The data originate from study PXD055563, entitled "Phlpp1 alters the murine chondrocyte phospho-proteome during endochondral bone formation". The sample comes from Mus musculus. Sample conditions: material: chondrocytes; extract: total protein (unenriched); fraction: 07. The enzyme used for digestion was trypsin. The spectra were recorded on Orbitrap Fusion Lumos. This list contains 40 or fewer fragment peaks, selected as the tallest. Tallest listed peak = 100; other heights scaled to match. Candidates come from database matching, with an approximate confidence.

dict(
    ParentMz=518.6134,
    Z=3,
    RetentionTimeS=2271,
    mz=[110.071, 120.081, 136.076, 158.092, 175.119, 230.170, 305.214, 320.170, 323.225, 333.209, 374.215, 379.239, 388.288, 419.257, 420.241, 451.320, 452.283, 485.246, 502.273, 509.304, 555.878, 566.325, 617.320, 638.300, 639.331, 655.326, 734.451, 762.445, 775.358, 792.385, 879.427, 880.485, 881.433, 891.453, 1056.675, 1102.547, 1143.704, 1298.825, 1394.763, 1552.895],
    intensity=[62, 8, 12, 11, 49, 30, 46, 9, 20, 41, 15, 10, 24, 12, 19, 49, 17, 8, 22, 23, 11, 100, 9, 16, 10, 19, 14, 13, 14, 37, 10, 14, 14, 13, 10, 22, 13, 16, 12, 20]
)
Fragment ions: 175.119 (y1 +R) | 374.215 (y3 +AQ) | 502.273 (y4 +Q) | 655.326 (y5 +H(ox)) | 792.385 (y6 +H) | 891.453 (y7 +V) | 1102.547 (y10 +GGP) | 452.283 (b1 +(tmtpro)-F) | 509.304 (b2 +G) | 566.325 (b3 +G) | 762.445 (b5 +PV) | 158.092 (y1-17) | 485.246 (y4-17) | 638.300 (y5-17) | 775.358 (y6-17) | 617.320 (b9-18^2) | 734.451 (a5) | 110.071 (imm H) | 120.081 (imm F) | 305.214 (cleaved tag)
Rank 1: (tmtpro)-FGGPVHH(ox)QAQR - tentative; (tmtpro)-FGGPVH(ox)HQAQR - speculative
The site of the modification is ambiguous.
Source protein: ELAV-like protein 1 (Elavl1, P70372); Protein positions: 207-217